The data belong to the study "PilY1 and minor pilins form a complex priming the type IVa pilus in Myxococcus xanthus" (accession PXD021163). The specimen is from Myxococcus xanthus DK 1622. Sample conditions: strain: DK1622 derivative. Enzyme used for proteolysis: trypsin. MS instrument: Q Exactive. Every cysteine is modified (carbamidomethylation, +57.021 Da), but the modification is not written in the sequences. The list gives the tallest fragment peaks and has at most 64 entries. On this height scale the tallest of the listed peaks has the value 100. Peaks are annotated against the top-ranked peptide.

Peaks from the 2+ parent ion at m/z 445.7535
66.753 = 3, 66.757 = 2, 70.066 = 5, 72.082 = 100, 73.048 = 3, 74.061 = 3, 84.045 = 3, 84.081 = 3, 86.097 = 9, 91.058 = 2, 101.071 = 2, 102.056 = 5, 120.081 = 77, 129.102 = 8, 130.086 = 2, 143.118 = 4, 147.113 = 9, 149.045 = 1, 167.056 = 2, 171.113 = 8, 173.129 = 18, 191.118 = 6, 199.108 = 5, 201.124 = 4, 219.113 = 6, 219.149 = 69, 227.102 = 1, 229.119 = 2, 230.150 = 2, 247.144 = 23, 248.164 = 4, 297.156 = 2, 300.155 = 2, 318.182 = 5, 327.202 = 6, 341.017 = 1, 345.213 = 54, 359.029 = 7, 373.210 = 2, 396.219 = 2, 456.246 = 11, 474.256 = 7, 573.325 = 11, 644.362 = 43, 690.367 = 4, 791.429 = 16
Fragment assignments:
147.113: y1 +K
248.164: y2 +T
345.213: y3 +P
474.256: y4 +E
573.325: y5 +V
644.362: y6 +A
791.429: y7 +F
396.219: y7++
247.144: b2 +VF
318.182: b3 +A
129.102: y1-H2O
130.086: y1-NH3
230.150: y2-H2O
327.202: y3-H2O
456.246: y4-H2O
229.119: y4-NH3++
219.149: a2
143.118: int. AV-CO
171.113: int. AV
191.118: int. FA-CO
199.108: int. PT
219.113: int. FA
227.102: int. EP
300.155: int. AVE
70.066: immonium P
72.082: immonium V
74.061: immonium T
84.045: immonium E-H2O
84.081: immonium K-NH3
102.056: immonium E
120.081: immonium F
Best match: VFAVEPTK
Reliability: 99%
Modified residues: none | Calculated mass: 889.4909 Da | Mass error: +1.7 ppm | Matched intensity: 89% | Bond coverage: 7 of 7 | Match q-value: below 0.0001 | Taxon: Myxococcus xanthus | Precursor neutral mass: 889.492 Da